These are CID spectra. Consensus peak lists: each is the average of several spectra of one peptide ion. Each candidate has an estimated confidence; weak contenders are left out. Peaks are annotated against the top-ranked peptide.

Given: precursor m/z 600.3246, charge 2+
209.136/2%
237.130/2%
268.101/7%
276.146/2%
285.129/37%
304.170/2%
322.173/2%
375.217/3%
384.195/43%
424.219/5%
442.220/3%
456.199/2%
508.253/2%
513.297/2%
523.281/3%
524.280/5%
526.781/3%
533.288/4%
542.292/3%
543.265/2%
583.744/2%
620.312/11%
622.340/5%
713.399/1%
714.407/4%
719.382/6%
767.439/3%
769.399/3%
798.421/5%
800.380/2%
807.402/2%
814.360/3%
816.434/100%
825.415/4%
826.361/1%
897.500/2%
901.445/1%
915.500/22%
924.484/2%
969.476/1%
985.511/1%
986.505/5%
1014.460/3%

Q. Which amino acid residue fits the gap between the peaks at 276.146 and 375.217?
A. The difference is 99.071, which corresponds to valine (V), residue mass 99.068.

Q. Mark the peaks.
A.
mz,ion
276.146,y2 +EK
375.217,y3 +V
533.288,y5 +GT
620.312,y6 +S
719.382,y7 +V
816.434,y8 +P
915.500,y9 +V
526.781,y10^2 +H
285.129,b2 +FH
384.195,b3 +V
825.415,b8
924.484,b9 +V
798.421,y8-H2O
897.500,y9-H2O
807.402,b8-H2O
209.136,HV-CO internal
237.130,HV internal
442.220,PVSGT internal

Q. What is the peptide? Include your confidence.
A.
#1 FHVPVSGTVEK - very high

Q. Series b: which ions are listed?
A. b2, b3, b8 and b9.

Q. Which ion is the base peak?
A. At m/z 816.434 the ion is y8, which denotes the last 8 residues (PVSGTVEK), charge 1+.

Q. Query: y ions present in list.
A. y2, y3, y5, y6, y7, y8, y9 and y10.

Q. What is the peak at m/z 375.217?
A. The peak at m/z 375.217 is y3: the last 3 residues (VEK), charge 1+.